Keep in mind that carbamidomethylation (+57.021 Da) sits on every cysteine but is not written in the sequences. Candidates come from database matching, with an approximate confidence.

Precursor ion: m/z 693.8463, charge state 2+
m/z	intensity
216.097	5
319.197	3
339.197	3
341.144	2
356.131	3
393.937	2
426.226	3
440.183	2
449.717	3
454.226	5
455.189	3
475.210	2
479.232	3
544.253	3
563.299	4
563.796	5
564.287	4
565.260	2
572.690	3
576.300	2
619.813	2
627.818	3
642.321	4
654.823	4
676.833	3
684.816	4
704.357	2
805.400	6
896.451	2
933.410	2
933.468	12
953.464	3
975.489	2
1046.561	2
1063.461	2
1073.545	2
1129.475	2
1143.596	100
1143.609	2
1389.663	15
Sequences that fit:
1) NEPLQTQDAAATK (prob. 0.99)
Modified residues: none; Chemical formula: C57H95N17O23; Precursor mass error: -0.5 ppm; Matched intensity: 67%; Bonds covered: 7 of 12; Species: Saccharomyces cerevisiae; Observed mass: 1385.678 Da
Peak labels:
  319.197 y3 +ATK
  576.300 y6 +DAA
  704.357 y7 +Q
  805.400 y8 +T
  933.468 y9 +Q
  1046.561 y10 +L
  1143.596 y11 +P
  341.144 b3 +NEP
  454.226 b4 +L
  563.299 y11-H2O++
  563.796 y11-NH3++
  627.818 y12-H2O++
  564.287 b5-H2O
  565.260 b5-NH3
  216.097 a2

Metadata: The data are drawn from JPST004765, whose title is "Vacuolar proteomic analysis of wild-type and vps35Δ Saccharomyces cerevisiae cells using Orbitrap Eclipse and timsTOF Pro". The material is from Saccharomyces cerevisiae. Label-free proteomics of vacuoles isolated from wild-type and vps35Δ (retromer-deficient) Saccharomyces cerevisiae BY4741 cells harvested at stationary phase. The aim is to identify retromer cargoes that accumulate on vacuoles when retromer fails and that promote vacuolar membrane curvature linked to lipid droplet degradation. Vacuoles isolated from stationary-phase yeast cells; label-free LC-MS/MS acquired on Orbitrap Eclipse and timsTOF Pro for cross-validation. Sample conditions: strain: BY4741; material: isolated vacuoles; genotype: wild type; time: stationary phase. The proteins were cleaved with trypsin.